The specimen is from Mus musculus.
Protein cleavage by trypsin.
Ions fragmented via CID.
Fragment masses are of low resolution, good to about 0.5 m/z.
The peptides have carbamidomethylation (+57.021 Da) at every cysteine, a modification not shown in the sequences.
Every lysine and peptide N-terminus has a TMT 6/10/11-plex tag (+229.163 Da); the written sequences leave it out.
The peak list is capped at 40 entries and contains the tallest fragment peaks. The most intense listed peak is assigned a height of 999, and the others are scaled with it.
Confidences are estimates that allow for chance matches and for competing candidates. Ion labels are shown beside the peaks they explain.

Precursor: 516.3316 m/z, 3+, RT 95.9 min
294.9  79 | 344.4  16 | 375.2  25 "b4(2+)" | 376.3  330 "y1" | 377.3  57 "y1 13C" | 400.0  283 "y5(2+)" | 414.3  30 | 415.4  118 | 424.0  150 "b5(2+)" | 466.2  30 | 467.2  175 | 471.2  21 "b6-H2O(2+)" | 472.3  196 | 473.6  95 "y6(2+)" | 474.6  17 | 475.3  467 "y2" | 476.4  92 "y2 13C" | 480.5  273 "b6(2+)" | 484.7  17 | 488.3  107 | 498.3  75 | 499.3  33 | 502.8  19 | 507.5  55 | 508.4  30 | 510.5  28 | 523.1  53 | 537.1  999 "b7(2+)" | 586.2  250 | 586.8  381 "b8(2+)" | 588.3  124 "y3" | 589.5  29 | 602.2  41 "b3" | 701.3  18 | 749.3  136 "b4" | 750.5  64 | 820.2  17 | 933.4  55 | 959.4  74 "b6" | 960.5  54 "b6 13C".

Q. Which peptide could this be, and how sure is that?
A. CLVFPLIVK
ID confidence: confident

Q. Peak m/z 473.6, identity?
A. The identity of the m/z 473.6 peak is y6(2+): the last 6 residues (FPLIVK), charge 2+.